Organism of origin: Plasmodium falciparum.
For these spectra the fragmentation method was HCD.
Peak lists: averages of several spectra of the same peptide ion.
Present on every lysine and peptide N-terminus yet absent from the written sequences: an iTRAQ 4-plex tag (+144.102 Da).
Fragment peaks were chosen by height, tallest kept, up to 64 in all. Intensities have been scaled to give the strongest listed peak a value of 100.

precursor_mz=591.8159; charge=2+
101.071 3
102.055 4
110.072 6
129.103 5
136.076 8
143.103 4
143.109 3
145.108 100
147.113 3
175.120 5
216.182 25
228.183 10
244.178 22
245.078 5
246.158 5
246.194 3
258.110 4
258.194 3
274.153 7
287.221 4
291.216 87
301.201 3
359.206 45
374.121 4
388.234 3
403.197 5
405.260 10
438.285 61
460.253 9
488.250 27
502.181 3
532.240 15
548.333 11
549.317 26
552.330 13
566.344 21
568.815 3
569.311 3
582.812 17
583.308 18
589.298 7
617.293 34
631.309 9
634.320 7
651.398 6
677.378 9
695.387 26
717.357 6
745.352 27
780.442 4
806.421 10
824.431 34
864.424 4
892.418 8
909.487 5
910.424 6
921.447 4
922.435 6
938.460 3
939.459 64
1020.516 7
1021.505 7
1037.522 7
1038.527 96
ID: VDEEQFK [99%]
PTMs: only the fixed ones
Cleavages seen: 6 of 6
Source protein: Hsp70-Hsp90 organising protein (HOP, Q8ILC1)
Stretches of unproven order: none
Interpreted peaks:
y1: 291.216
y2: 438.285
y3: 566.344
y4: 695.387
y5: 824.431
y6: 939.459
b1: 244.178
b2: 359.206
b3: 488.250
b4: 617.293
b5: 745.352
b6: 892.418
y3-H2O: 548.333
y3-NH3: 549.317
y4-H2O: 677.378
y5-H2O: 806.421
y6-H2O: 921.447
y6-NH3: 922.435
a1: 216.182
a3: 460.253
a4: 589.298
a5: 717.357
a6: 864.424
parent-H2O^2: 582.812
parent-NH3^2: 583.308
internal DE: 245.078
internal EQ: 258.110
internal DEE: 374.121
internal DEEQ: 502.181
immonium Q: 101.071
immonium E: 102.055
whole tag: 145.108